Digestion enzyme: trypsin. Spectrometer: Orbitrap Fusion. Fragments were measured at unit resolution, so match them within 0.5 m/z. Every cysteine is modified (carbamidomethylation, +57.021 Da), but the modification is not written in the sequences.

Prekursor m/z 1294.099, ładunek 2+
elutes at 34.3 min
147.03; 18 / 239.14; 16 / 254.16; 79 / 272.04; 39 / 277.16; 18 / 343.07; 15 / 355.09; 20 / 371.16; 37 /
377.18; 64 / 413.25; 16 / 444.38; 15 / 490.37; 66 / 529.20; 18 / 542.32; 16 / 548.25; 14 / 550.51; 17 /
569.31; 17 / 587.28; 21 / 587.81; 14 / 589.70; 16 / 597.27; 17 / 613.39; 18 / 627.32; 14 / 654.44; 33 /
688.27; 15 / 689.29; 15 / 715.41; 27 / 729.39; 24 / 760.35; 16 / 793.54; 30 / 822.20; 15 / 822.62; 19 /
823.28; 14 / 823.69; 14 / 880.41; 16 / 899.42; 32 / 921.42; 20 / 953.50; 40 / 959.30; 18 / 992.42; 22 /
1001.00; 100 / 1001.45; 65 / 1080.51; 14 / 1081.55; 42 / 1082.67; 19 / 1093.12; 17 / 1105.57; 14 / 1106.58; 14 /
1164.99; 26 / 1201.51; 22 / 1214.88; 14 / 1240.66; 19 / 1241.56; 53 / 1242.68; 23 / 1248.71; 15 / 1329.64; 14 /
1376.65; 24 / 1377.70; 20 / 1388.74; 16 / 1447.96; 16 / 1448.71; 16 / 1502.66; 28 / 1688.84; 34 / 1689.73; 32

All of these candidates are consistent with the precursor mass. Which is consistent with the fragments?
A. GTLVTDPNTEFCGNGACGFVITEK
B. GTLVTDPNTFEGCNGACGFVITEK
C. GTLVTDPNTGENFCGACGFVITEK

Option: C; peptide: GTLVTDPNTGENFCGACGFVITEK. The counts of b and y ions that match are 14 for A, 14 for B and 17 for C.

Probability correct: 99%
Fragment annotation: 147.03 [y1], 254.16 [b3-H2O], 272.04 [b3], 371.16 [b4], 377.18 [y3], 490.37 [y4], 569.31 [b6-H2O], 587.28 [b6], 793.54 [y7], 899.42 [b9], 953.50 [y8], 1001.00 [y18^2+], 1081.55 [y10], 1082.67 [y10 isotope], 1241.56 [y11], 1242.68 [y11 isotope], 1329.64 [b13-NH3], 1388.74 [y12], 1502.66 [y13], 1688.84 [y15], 1689.73 [y15 isotope]